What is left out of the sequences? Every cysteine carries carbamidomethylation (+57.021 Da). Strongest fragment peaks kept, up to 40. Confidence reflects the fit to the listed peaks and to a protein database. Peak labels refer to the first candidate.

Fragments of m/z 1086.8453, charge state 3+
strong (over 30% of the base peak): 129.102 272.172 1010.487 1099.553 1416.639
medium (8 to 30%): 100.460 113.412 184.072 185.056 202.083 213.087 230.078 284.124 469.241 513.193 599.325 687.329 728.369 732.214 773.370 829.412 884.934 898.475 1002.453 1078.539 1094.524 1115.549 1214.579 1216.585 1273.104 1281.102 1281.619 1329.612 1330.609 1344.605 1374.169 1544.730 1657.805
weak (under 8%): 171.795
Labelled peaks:
y2+ +PR: 272.172
y5+ +NNV: 599.325
y6+ +E: 728.369
y8+ +GI: 898.475
y10+ +SN: 1099.553
y11+ +D: 1214.579
y12+ +D: 1329.612
y13+ +S: 1416.639
y14+ +K: 1544.730
y15+ +L: 1657.805
y15++: 829.412
y19++: 1078.539
y21++ +FE: 1216.585
y22++ +E: 1281.102
y27+++: 1010.487
b2+ +ND: 230.078
b5+ +PDA: 513.193
b12+: 1344.605
b24++: 1330.609
y16-NH3++: 884.934
a2+: 202.083
internal DP: 213.087
internal PDA: 284.124
internal PDAGK: 469.241
Proposed peptide: NDPDAGKEFEQIEQLKSDDSNGIENNVPR (confidence 0.99)
PTMs: none; Elemental formula: C135H212N40O54; Theoretical neutral mass: 3257.5073 Da; Mass error: +2.1 ppm; Share of listed intensity explained: 75%; Cleavages seen: 16 of 28; Measured neutral mass: 3257.514 Da; Residues the ladder does not order: N1-D2, P3-A5, G6-K7, F9-E10, Q11-I12, E13-Q14, S20-N21, G22-I23, N25-V27, P28-R29

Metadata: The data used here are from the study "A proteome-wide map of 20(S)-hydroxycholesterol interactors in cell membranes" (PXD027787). Species: Mus musculus. The protein sample was treated with trypsin for digestion. The experiment used HCD for fragmentation.